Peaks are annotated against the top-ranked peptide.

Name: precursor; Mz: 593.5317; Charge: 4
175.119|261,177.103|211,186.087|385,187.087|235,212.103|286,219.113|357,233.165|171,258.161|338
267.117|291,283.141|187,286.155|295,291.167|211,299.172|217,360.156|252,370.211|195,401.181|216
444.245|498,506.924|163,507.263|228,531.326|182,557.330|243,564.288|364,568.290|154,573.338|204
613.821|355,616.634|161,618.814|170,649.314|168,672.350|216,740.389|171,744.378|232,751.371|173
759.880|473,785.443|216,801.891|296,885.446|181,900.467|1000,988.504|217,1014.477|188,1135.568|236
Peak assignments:
* 291.167 = y3 +SGK
* 649.314 = y6 +KDD
* 885.446 = y8 +HV
* 1014.477 = y9 +E
* 564.288 = y10^2+ +I
* 613.821 = y11^2+ +V
* 744.378 = y14^2+ +GGF
* 801.891 = y15^2+ +D
* 267.117 = a2
* 360.156 = PFD internal
Peptide: YMTEPFDGGFVIEHVKDDSGK (90%)
Modifications: none
Chemical formula: C106H155N25O35S
Calculated monoisotopic mass: 2370.0838 Da
Precursor mass error: +5.8 ppm
Share of listed intensity explained: 24%
Cleavages seen: 8 of 20

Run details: The origin of the sample is Maribacter sp. MAR_2009_72. Conditions of this sample: strain: MAR_2009_72 (DSM 29384); material: cells; medium: HaHa_100V with 0.3 g/L casamino acids; treatment: galactose; dose: 2 g/L; time: harvest at OD600 0.25. Digestion enzyme: trypsin. Instrument = Q Exactive HF; fragmentation = HCD.